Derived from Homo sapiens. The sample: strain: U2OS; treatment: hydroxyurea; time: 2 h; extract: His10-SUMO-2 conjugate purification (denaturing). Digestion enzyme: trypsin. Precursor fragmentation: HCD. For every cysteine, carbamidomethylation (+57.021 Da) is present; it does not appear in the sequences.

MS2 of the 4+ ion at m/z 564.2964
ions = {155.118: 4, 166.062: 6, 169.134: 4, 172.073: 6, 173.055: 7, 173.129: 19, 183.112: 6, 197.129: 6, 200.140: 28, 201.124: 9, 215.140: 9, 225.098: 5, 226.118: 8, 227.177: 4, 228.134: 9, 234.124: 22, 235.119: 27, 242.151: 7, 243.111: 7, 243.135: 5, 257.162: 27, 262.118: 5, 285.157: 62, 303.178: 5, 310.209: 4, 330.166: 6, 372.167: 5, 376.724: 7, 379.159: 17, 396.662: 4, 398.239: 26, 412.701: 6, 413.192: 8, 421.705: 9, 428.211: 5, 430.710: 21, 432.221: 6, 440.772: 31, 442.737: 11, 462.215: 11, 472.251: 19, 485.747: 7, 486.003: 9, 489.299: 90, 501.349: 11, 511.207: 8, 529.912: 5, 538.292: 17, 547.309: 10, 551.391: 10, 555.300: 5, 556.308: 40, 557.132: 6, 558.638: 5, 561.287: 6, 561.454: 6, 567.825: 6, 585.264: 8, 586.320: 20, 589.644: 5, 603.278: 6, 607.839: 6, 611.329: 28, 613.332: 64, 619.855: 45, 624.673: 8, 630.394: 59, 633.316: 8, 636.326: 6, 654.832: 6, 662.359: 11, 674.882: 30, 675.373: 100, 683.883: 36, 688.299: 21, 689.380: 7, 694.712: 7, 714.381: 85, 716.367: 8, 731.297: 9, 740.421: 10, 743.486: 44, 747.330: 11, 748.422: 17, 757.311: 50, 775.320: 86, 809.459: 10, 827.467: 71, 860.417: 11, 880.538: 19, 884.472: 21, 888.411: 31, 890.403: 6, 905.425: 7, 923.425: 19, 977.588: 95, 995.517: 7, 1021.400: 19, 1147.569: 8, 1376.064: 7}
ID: GDERETSLQNFPHIEVVRK
ID confidence: very strong, 99%
Modifications: none
Molecular formula: C97H156N30O32
Calculated monoisotopic mass: 2253.1502 Da
Precursor mass error: +2.8 ppm
Matched intensity: 51%
Source protein: DNA endonuclease RBBP8 (RBBP8, Q99708)
Organism: Homo sapiens
Precursor neutral mass: 2253.156 Da
Order not shown by the fragments: G1-D2, E3-T6, N10-F11, V16-K19
Identified fragments: b2 173.06 | SL-CO internal 173.13 | SL-H2O internal 183.11 | SL internal 201.12 | IE-CO internal 215.14 | NF-CO internal 234.12 | PH internal 235.12 | LQ internal 242.15 | QN internal 243.11 | IE internal 243.14 | NF internal 262.12 | b7-H2O 2+ 379.16 | y7 2+ 440.77 | y8 2+ 489.30 | y4 501.35 | y10-NH3 2+ 611.33 | y10 2+ 619.86 | y5 630.39 | y11-H2O 2+ 674.88 | y11-NH3 2+ 675.37 | y11 2+ 683.88 | b6 688.30 | y17 3+ 694.71 | y12 2+ 740.42 | y6 743.49 | b13-H2O 2+ 747.33 | b7-H2O 757.31 | b7 775.32 | a8 860.42 | y7 880.54 | b8 888.41 | y8 977.59